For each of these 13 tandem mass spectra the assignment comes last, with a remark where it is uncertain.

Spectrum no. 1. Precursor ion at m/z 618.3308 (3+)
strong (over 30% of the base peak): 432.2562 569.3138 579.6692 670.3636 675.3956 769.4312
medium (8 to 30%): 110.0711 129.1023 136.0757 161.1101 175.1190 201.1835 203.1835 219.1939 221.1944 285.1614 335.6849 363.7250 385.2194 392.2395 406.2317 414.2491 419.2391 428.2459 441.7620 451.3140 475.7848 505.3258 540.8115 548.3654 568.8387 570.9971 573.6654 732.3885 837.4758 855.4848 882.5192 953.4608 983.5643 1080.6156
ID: (+304.21)-SLTS(+79.97)PTLVTHGISR
Match confidence: fairly high
Lower-ranked matches: (+304.21)-SLT(+79.97)SPTLVTHGISR, very low
The doubt is over which residue is modified.
Modifications: an iTRAQ 8-plex tag on the N-terminus and phosphorylation on S4
Matched intensity: 58%
Measured neutral mass: 1851.971 Da
Assigned peaks, taking the likeliest candidate:
670.3636 y(6)
769.4312 y(7)
569.3138 y(5)
432.2562 y(4)
675.3956 b(4)-H3PO4
882.5192 y(8)
110.0711 Imm-H
505.3258 b(2)
335.6849 y(6)++
285.1614 y(5)++
953.4608 b(6)-H2O
983.5643 y(9)
175.1190 y(1)
385.2194 y(7)++
414.2491 y(4)-H2O
540.8115 y(10)++
1080.6156 y(10)
441.7620 y(8)++

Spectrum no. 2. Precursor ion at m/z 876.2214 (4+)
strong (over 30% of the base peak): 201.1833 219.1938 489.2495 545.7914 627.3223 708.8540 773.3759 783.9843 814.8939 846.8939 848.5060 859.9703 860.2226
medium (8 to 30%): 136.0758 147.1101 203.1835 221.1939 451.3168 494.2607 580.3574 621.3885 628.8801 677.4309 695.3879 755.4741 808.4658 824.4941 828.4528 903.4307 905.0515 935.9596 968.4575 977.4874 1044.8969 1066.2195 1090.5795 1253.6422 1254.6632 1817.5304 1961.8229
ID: (+304.21)-TREGNDLYYEM(+15.99)IEGGVIK(+304.21)IDEK(+304.21) via the M+1 peak
Match confidence: high
Modifications: an iTRAQ 8-plex tag on the N-terminus, oxidation on M11, an iTRAQ 8-plex tag on K18 and an iTRAQ 8-plex tag on K22
Matched intensity: 74%
Measured neutral mass: 3500.856 Da (M+1 peak)
Assigned peaks:
860.2226 parent-CH4SO++++ 13C
773.3759 b(10)++
489.2495 b(6)++
627.3223 b(8)++
783.9843 y(9)++
848.5060 y(10)++
846.8939 b(11)++
545.7914 b(7)++
708.8540 b(9)++
859.9703 parent-CH4SO++++
136.0758 Imm-Y
808.4658 y(4)
905.0515 y(11)++
1253.6422 b(8)
580.3574 y(2)
903.4307 b(12)++
695.3879 y(3)
755.4741 y(8)++
977.4874 b(6)
451.3168 y(1)
1254.6632 b(8) 13C
677.4309 y(6)++
1090.5795 b(7)

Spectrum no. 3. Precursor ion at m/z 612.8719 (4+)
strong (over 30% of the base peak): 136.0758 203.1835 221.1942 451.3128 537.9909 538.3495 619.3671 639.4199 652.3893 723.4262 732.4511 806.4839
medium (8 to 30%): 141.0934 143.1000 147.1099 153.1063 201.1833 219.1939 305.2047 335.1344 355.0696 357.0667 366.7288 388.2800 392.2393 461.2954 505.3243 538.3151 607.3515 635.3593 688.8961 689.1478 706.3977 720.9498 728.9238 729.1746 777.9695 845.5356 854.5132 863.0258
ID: (+304.21)-SLNLLK(+304.21)YNGLANSK(+304.21) via the M+1 peak
Match confidence: high
Modifications: an iTRAQ 8-plex tag on the N-terminus, an iTRAQ 8-plex tag on K6 and an iTRAQ 8-plex tag on K14
Matched intensity: 60%
Measured neutral mass: 2447.458 Da (M+1 peak)
Assigned peaks:
639.4199 b(6)++
619.3671 b(3)
806.4839 b(9)++
732.4511 b(4)
652.3893 y(3)
451.3128 y(1)
136.0758 Imm-Y
723.4262 y(4)
538.3495 y(2)
863.0258 b(10)++
706.3977 y(4)-NH3
720.9498 b(7)++
845.5356 b(5)
392.2393 b(1)
635.3593 y(3)-NH3
505.3243 b(2)
777.9695 b(8)++
335.1344 int(YNG)
854.5132 b(10)-NH3++

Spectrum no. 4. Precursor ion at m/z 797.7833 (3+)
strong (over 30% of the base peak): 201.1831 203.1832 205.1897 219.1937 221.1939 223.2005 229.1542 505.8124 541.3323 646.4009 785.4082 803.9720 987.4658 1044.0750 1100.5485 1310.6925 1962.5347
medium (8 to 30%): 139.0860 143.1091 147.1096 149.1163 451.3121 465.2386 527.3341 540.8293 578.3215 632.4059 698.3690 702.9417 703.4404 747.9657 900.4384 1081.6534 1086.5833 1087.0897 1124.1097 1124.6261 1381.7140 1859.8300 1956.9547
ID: (+304.21)-C(+57.02)LK(+304.21)APILSDSSC(+57.02)K(+304.21)
Match confidence: high
Modifications: an iTRAQ 8-plex tag on the N-terminus, carbamidomethylation on C1, an iTRAQ 8-plex tag on K3, carbamidomethylation on C12 and an iTRAQ 8-plex tag on K13
Matched intensity: 43%
Measured neutral mass: 2390.328 Da
Assigned peaks:
541.3323 b(4)++
1310.6925 y(9)
646.4009 b(6)++
987.4658 y(6)
1100.5485 y(7)
803.9720 b(9)++
785.4082 y(4)
505.8124 b(3)++
451.3121 y(1)
703.4404 b(7)++ 13C
900.4384 y(5)
578.3215 b(2)
702.9417 b(7)++
465.2386 b(1)
1081.6534 b(4)
698.3690 y(3)
1381.7140 y(10)

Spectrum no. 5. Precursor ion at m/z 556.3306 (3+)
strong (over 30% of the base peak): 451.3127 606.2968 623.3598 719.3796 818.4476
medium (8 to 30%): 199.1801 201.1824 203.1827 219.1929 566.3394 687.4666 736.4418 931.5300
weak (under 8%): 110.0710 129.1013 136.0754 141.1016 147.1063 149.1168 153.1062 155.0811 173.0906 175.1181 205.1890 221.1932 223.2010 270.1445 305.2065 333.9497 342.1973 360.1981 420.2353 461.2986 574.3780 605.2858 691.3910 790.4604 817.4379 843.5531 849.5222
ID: (+304.21)-DADIVLIGDK(+304.21)
Match confidence: high
Modifications: an iTRAQ 8-plex tag on the N-terminus and an iTRAQ 8-plex tag on K10
Matched intensity: 74%
Measured neutral mass: 1665.970 Da
Assigned peaks:
606.2968 b(3)
719.3796 b(4)
623.3598 y(3)
818.4476 b(5)
451.3127 y(1)
736.4418 y(4)
931.5300 b(6)
566.3394 y(2)
420.2353 b(1)
849.5222 y(5)
305.2065 intact tag
790.4604 a(5)
691.3910 a(4)

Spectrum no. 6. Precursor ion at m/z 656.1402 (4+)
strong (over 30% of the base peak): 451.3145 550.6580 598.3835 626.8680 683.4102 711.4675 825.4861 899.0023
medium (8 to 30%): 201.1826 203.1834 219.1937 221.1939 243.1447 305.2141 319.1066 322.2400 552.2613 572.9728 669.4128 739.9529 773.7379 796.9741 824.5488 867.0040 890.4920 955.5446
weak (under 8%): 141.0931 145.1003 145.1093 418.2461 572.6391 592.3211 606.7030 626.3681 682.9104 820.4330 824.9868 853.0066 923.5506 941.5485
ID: (+304.21)-AESIDK(+304.21)ILNGM(+15.99)ILFK(+304.21) via the M+1 peak
Match confidence: high
Modifications: an iTRAQ 8-plex tag on the N-terminus, an iTRAQ 8-plex tag on K6, oxidation on M11 and an iTRAQ 8-plex tag on K15
Matched intensity: 63%
Measured neutral mass: 2620.532 Da (M+1 peak)
Assigned peaks:
598.3835 y(2)
899.0023 b(11)++
451.3145 y(1)
626.8680 b(6)++
683.4102 b(7)++
825.4861 b(10)++
711.4675 y(3)
739.9529 b(8)++
796.9741 b(9)++
955.5446 b(12)++
890.4920 b(11)-NH3++
305.2141 intact tag
319.1066 int(NGM(+15.99))
824.5488 y(4)
820.4330 b(5)
592.3211 b(3)

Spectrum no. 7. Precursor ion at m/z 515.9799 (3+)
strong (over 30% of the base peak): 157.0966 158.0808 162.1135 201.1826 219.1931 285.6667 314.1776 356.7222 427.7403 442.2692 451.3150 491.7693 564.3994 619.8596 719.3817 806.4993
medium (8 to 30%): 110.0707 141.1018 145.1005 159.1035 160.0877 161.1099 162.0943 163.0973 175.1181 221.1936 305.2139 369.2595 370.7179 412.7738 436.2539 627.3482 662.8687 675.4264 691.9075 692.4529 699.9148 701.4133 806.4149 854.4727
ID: (+304.21)-HQGINQLK(+304.21)
Match confidence: high
Modifications: an iTRAQ 8-plex tag on the N-terminus and an iTRAQ 8-plex tag on K8
Matched intensity: 46%
Measured neutral mass: 1544.918 Da
Assigned peaks:
314.1776 b(3)++
451.3150 y(1)
442.2692 b(1)
427.7403 b(5)++
564.3994 y(2)
491.7693 b(6)++
285.6667 b(2)++
806.4993 y(4)
627.3482 b(3)
305.2139 intact tag
110.0707 Imm-H
854.4727 b(5)
692.4529 y(3)
370.7179 b(4)++
675.4264 y(3)-NH3

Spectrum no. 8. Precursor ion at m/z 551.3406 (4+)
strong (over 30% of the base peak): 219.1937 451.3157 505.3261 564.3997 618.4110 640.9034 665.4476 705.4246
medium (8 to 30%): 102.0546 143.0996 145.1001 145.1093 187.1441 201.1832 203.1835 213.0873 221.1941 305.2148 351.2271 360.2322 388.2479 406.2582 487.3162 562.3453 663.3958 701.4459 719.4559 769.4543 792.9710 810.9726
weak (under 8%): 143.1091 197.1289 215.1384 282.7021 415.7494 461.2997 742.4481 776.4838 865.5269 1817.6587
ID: (+304.21)-TVITEK(+304.21)EQTIK(+304.21)
Match confidence: high
Modifications: an iTRAQ 8-plex tag on the N-terminus, an iTRAQ 8-plex tag on K6 and an iTRAQ 8-plex tag on K11
Matched intensity: 75%
Measured neutral mass: 2201.333 Da
Assigned peaks:
451.3157 y(1)
505.3261 b(2)
564.3997 y(2)
618.4110 b(3)
640.9034 b(6)++
665.4476 y(3)
705.4246 b(7)++
792.9710 y(8)++
406.2582 b(1)
388.2479 y(4)-H2O++
701.4459 b(4)-H2O
305.2148 intact tag
487.3162 b(2)-H2O
562.3453 int(EK(+304.21))
769.4543 b(8)++
102.0546 Imm-E
810.9726 b(9)-H2O++
663.3958 int(TEK(+304.21))
187.1441 int(IT-CO)
719.4559 b(4)
776.4838 y(4)-NH3
197.1289 int(IT-H2O)
215.1384 int(IT)
742.4481 y(7)++
282.7021 y(2)++

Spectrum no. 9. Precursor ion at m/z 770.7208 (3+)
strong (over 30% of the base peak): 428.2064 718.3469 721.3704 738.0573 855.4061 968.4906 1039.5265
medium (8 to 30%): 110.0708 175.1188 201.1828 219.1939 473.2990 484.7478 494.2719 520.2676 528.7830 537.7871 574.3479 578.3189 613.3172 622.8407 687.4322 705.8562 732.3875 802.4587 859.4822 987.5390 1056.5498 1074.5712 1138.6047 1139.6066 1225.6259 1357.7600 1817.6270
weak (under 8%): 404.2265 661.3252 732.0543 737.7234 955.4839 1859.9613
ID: (+304.21)-S(+79.97)VTIDGQSVALHGQEQTR
Match confidence: fairly high
Lower-ranked matches: (+304.21)-SVT(+79.97)IDGQSVALHGQEQTR, very low
The doubt is over which residue is modified.
Modifications: an iTRAQ 8-plex tag on the N-terminus and phosphorylation on S1
Matched intensity: 77%
Measured neutral mass: 2309.141 Da
Assigned peaks, taking the likeliest candidate:
738.0573 parent-H3PO4+++
718.3469 y(6)
855.4061 y(7)
1039.5265 y(9)
428.2064 y(7)++
968.4906 y(8)
110.0708 Imm-H
574.3479 b(3)-H3PO4
1225.6259 y(11)
802.4587 b(5)-H3PO4
1074.5712 b(8)-H3PO4
859.4822 b(6)-H3PO4
473.2990 b(2)-H3PO4
1357.7600 b(11)-H3PO4
687.4322 b(4)-H3PO4
705.8562 y(13)++
484.7478 y(8)++
520.2676 y(9)++
175.1188 y(1)
613.3172 y(11)++
1139.6066 y(10) 13C
1138.6047 y(10)
987.5390 b(7)-H3PO4
404.2265 y(3)
661.3252 y(5)

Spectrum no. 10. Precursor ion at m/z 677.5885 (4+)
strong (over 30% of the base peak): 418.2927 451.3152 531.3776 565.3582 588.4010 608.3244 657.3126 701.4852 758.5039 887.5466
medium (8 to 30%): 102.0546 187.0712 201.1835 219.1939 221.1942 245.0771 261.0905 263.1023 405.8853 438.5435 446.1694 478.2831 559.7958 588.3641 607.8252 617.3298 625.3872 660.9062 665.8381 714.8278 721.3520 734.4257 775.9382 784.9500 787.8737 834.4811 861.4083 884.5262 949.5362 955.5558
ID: (+304.21)-LLGLGEFDEDP(+15.99)M(+15.99)ANS(+79.97)LHK(+304.21) via the M+1 peak
Match confidence: high
Modifications: an iTRAQ 8-plex tag on the N-terminus, oxidation on P11, oxidation on M12, phosphorylation on S15 and an iTRAQ 8-plex tag on K18
Matched intensity: 73%
Measured neutral mass: 2706.325 Da (M+1 peak)
Assigned peaks:
608.3244 y(8)-H3PO4++
588.4010 b(3)
657.3126 y(8)++
887.5466 b(6)
418.2927 b(1)
758.5039 b(5)
451.3152 y(1)
701.4852 b(4)
531.3776 b(2)
102.0546 Imm-E
787.8737 y(11)-H3PO4++
187.0712 int(GE)
665.8381 y(9)-H3PO4++
263.1023 int(FD)
261.0905 int(P(+15.99)M(+15.99))
438.5435 y(8)+++
955.5558 y(6)-H3PO4
245.0771 int(DE)
478.2831 y(6)-H3PO4++
861.4083 y(12)-H3PO4++
446.1694 int(P(+15.99)M(+15.99)AN)
884.5262 y(5)-H3PO4
714.8278 y(9)++

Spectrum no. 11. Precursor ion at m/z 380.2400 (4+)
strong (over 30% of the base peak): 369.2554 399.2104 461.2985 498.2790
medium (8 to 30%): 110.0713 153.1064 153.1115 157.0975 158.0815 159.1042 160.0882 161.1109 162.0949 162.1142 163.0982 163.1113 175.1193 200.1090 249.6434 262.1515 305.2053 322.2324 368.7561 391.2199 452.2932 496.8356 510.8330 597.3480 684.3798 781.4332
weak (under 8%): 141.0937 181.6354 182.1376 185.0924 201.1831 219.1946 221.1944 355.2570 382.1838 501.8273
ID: (+304.21)-K(+304.21)PSVVHSR
Match confidence: high
Modifications: an iTRAQ 8-plex tag on the N-terminus and an iTRAQ 8-plex tag on K1
Matched intensity: 49%
Measured neutral mass: 1516.931 Da
Assigned peaks:
399.2104 y(3)
498.2790 y(4)
461.2985 b(3)++
684.3798 y(6)
452.2932 b(3)-H2O++
157.0975 int(PS-CO)
510.8330 b(4)++
200.1090 y(3)++
781.4332 y(7)
262.1515 y(2)
597.3480 y(5)
391.2199 y(7)++
110.0713 Imm-H
249.6434 y(4)++
175.1193 y(1)
501.8273 b(4)-H2O++
185.0924 int(PS)
382.1838 y(3)-NH3

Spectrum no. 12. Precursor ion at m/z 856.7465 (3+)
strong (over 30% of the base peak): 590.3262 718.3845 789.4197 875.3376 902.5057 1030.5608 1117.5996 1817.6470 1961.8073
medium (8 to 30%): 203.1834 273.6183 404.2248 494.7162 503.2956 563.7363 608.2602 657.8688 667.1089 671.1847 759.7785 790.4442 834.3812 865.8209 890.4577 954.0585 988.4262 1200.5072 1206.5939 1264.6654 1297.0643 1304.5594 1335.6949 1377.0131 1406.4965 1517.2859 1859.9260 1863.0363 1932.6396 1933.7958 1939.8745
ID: unidentified
Measured neutral mass: 2567.218 Da

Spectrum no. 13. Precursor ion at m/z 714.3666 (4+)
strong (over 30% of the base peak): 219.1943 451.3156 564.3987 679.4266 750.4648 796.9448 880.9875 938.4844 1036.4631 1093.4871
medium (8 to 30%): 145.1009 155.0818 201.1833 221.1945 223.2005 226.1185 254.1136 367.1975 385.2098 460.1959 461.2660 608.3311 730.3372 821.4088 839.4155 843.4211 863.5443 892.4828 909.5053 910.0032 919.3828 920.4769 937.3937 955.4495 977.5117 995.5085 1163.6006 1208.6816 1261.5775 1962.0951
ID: no confident match
Measured neutral mass: 2853.437 Da

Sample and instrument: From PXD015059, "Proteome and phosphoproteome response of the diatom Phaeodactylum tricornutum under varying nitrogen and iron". The sample was taken from Phaeodactylum tricornutum. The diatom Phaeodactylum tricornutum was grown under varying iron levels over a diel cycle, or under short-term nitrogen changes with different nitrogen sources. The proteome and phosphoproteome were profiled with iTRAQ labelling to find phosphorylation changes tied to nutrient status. Instrument = LTQ Orbitrap Velos.